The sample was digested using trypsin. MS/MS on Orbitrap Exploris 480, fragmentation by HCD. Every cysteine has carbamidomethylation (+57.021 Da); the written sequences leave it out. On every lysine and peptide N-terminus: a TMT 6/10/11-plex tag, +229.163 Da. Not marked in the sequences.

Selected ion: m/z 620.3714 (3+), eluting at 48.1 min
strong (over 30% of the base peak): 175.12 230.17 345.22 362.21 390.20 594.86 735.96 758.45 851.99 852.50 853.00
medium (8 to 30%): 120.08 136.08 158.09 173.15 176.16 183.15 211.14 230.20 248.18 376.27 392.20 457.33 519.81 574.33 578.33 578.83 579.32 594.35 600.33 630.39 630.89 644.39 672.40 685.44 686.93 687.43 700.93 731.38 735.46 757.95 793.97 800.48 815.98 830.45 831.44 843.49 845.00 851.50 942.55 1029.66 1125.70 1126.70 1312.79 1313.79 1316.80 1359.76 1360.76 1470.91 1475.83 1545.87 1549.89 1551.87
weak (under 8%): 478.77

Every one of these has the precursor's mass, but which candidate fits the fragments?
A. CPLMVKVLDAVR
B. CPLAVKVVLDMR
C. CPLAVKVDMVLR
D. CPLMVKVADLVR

Candidate A: CPLMVKVLDAVR.

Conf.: 0.99
Fragment assignments: y_1-NH3 = 158.09, y_1 = 175.12, cleaved tag = 230.17, y_3 = 345.22, a_1 = 362.21, b_1 = 390.20, b_6++ = 594.35, b_6++ iso1 = 594.86, b_3 = 600.33, y_9++ = 630.39, y_6 = 672.40, int(KVLD) = 685.44, y_10++ = 686.93, y_10++ iso1 = 687.43, b_4 = 731.38, y_11++ = 735.46, b_9++ = 757.95, b_5 = 830.45, y_7 = 1029.66